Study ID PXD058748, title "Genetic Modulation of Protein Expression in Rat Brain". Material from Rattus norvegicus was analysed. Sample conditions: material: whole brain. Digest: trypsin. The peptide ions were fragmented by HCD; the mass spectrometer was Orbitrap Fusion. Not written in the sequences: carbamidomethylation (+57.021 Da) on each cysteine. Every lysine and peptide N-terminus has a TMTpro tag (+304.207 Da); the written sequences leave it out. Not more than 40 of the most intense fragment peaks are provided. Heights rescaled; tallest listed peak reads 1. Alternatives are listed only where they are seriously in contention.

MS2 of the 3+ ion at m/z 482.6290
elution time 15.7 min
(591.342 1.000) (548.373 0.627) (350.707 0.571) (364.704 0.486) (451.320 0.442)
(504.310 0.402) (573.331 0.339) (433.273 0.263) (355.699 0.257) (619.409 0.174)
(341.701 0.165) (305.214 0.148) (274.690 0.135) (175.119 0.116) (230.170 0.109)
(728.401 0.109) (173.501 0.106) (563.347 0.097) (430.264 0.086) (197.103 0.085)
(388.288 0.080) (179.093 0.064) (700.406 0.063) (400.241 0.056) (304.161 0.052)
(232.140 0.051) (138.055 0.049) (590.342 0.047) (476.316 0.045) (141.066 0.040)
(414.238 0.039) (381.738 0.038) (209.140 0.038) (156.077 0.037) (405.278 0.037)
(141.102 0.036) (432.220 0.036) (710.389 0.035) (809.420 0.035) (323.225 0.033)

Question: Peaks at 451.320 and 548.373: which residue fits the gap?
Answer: A gap of 97.053 fits proline (P), residue mass 97.053.

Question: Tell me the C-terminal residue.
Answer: The residue is lysine (K).

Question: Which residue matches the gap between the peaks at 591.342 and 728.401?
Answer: It works out to 137.059, which fits histidine (H) (residue mass 137.059).

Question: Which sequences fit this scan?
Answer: QASHVAPK [high, 99%]

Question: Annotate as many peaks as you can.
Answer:
ion	m/z
y1	451.32
y2	548.37
y2++	274.69
y3	619.41
b1	433.27
b2	504.31
b3	591.34
b4	728.40
b4++	364.70
b5++	414.24
b3-H2O	573.33
b4-H2O	710.39
b4-H2O++	355.70
a1	405.28
a2	476.32
a3	563.35
a4	700.41
whole tag	305.21

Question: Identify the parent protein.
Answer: Ceruloplasmin (Cp, P13635), residues 499 to 506.